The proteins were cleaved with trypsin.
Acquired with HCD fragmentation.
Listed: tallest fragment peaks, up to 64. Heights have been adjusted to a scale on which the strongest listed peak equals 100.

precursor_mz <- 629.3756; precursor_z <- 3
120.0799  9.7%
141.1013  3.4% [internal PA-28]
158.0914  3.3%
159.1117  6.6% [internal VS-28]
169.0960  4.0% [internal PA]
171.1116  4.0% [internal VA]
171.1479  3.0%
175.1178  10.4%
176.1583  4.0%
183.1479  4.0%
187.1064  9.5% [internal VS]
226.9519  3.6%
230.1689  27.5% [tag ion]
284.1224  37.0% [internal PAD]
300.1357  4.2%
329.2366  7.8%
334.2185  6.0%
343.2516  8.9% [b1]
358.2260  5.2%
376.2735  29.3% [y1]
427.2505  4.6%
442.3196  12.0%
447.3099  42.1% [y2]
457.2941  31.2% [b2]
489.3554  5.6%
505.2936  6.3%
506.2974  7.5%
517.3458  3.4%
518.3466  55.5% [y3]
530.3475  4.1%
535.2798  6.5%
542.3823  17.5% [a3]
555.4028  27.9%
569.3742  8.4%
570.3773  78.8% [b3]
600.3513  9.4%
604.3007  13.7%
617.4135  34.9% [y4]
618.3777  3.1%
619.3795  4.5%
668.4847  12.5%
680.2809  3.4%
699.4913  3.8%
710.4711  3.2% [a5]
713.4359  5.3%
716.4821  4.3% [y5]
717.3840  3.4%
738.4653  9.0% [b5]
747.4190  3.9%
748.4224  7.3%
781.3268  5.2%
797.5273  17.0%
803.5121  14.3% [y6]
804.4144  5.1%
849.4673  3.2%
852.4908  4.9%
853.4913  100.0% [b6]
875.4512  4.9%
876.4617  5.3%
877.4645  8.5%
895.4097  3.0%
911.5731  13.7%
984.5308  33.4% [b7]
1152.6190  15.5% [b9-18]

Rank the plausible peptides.
#1 (tmt)-INIPADMVSVVAAK(tmt), probability 99%

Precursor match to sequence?
By calculation the m/z is 629.3777, which means an error of -3.3 ppm.

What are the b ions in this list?
b1, b2, b3, b5, b6 and b7.

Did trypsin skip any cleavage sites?
The peptide contains none.

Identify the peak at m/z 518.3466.
That's y3 at m/z 518.3466, in other words the last 3 residues (AAK), charge 1+.